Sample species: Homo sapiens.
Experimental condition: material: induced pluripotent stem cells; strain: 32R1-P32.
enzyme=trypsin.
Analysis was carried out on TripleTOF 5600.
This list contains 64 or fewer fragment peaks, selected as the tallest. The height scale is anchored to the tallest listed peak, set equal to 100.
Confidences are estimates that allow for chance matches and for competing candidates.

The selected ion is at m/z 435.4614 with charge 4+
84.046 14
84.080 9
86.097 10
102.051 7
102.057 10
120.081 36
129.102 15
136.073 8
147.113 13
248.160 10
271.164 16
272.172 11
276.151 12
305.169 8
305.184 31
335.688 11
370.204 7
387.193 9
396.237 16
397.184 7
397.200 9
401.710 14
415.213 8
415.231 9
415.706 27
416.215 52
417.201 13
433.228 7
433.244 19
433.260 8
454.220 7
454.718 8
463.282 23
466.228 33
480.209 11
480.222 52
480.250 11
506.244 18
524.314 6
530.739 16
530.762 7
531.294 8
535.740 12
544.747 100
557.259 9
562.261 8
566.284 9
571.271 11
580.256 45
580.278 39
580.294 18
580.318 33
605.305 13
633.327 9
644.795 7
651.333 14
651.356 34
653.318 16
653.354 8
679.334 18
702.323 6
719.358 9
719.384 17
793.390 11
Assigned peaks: 147.113 [y1 +K], 248.160 [y2 +T], 305.184 [y3 +G], 433.244 [y4 +Q], 580.318 [y5 +F], 651.356 [y6 +A], 271.164 [b4(2+)], 335.688 [b5(2+) +E], 415.706 [b6(2+) +C[+57.0215]], 480.222 [b7(2+) +E], 544.747 [b8(2+) +E], 580.256 [b9(2+) +A], 129.102 [y1-H2O], 415.231 [y4-H2O], 416.215 [y4-NH3], 633.327 [y6-H2O], 653.354 [b5-NH3], 535.740 [b8-H2O(2+)], 571.271 [b9-H2O(2+)], 644.795 [b10-H2O(2+)], 580.278 [precursor(3+)], 84.046 [E-H2O immonium], 86.097 [L/I immonium], 102.057 [E immonium], 120.081 [F immonium]
Best match: RRLDEC[+57.0215]EEAFQGTK, 99%
Formula: C71H115N23O26S | Mass error: +3.5 ppm | Backbone bonds with an ion: 10 of 13 | Protein match: Proteasome activator complex subunit 3 (PSME3, P61289) | Location: 87-100 | Observed mass: 1737.816 Da